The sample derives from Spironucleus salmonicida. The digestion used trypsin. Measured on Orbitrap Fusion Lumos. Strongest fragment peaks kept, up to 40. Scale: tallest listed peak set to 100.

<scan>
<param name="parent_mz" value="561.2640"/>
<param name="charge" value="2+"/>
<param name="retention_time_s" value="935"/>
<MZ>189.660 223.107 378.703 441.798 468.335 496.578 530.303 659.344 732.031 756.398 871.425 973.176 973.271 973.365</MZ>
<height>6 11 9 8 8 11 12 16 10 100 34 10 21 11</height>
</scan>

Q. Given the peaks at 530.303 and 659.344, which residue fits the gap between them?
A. The gap equals 129.041 and corresponds to glutamate (E), which has a residue mass of 129.043.

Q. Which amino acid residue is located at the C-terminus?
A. That is arginine (R).

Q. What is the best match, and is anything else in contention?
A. SYDPEVQQR (confident, 99%)

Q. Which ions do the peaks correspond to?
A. 530.303: y4; 659.344: y5; 756.398: y6; 378.703: y6++; 871.425: y7; 223.107: a2

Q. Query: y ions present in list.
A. y4, y5, y6 and y7.

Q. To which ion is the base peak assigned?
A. m/z 756.398 corresponds to y6, i.e. the last 6 residues (PEVQQR), charge 1+.